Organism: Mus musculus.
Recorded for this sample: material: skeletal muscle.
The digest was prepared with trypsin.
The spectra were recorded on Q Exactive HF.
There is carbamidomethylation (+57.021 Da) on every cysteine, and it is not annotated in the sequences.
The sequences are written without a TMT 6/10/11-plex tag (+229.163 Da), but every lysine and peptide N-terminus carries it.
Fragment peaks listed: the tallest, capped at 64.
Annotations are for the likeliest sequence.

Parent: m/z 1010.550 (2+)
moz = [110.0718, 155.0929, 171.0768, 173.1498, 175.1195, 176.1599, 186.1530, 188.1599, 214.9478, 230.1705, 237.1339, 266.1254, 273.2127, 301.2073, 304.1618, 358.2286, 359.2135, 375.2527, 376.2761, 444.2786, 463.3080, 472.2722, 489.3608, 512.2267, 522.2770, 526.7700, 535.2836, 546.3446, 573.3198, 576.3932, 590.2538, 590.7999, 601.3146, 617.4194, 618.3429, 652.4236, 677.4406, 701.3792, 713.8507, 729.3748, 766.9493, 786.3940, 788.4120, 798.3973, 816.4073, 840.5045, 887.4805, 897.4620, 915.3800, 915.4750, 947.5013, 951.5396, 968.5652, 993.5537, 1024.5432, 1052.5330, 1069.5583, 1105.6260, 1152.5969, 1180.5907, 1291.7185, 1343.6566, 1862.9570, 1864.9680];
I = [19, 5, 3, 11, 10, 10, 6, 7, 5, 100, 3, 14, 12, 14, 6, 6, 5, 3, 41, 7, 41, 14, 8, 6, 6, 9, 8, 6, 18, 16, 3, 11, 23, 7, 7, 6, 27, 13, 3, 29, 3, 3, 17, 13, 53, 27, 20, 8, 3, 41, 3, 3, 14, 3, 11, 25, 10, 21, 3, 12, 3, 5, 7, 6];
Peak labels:
110.07 imm. H
230.17 cleaved tag
237.13 int VH
266.13 int HQ
273.21 a1
301.21 b1
358.23 b2
376.28 y1
444.28 a3
463.31 y2
472.27 b3
526.77 b8++
573.32 a4
576.39 y3
590.80 b9++
601.31 b4
677.44 y4
701.38 a5
713.85 b11-H2O++
729.37 b5
788.41 a6
798.40 b6-H2O
816.41 b6
840.50 y5
887.48 a7
897.46 b7-H2O
915.48 b7
951.54 y6-NH3
968.57 y6
1024.54 a8
1052.53 b8
1105.63 y7
1152.60 a9
1180.59 b9
1291.72 y9
1343.66 b10
Candidate: AGNEQSVHQYTISK
Conf.: very high, 99%
Close rivals: none
Modified residues: only the fixed ones | Molecular formula: C82[13C]8H144N22[15N]2O28 | Bonds covered: 13 of 13 | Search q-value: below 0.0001 | Source protein: Nebulin-related-anchoring protein (Nrap, Q80XB4) | Protein positions: 750-763 | Taxon: Mus musculus | Measured neutral mass: 2019.085 Da | Order not fixed by the main ion series: none